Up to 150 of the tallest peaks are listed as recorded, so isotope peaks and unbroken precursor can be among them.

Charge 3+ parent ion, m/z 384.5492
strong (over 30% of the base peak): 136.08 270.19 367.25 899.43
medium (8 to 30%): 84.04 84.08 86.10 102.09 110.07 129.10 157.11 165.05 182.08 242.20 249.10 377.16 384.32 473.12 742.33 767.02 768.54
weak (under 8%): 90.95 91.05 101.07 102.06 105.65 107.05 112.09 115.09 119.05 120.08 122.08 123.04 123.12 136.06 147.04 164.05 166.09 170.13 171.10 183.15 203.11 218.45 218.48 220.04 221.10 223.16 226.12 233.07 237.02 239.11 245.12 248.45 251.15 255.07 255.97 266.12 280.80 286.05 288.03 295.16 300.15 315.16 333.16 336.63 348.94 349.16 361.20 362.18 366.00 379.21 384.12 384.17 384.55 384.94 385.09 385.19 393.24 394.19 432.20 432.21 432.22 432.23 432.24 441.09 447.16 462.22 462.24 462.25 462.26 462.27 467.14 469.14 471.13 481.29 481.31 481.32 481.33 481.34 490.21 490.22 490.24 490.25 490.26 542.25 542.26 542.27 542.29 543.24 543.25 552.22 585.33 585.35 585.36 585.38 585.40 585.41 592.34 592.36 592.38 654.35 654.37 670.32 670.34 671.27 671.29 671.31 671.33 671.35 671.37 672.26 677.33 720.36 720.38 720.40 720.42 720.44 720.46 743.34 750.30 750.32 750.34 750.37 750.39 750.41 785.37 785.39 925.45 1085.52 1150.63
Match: RLPPQQHIY
Confidence in the match: highly likely, 95%
Modified residues: none; Molecular formula: C53H82N16O13; Monoisotopic mass: 1150.6247 Da; Mass error: +0.9 ppm; Share of listed intensity explained: 39%; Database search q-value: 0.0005; Protein's organism: Homo sapiens; Residues the ladder does not order: R1-L2, P4-Q5
Assigned peaks:
  182.08 y1
  295.16 y2
  432.22 y3
  785.39 y6
  270.19 b2
  367.25 b3
  592.36 b5
  720.42 b6
  542.27 y4-H2O
  671.31 y5-NH3
  242.20 a2
  384.55 p^3
  379.21 int. QHI
  84.04 Imm-Q-NH3
  86.10 Imm-L/I
  101.07 Imm-Q
  110.07 Imm-H
  112.09 Imm-R-NH3
  136.08 Imm-Y

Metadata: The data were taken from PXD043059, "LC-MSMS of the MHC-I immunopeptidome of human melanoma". In terms of species, the sample is from Homo sapiens. No digest: the peptides were measured without adding a protease. Tandem mass spectra were obtained on orbitrap.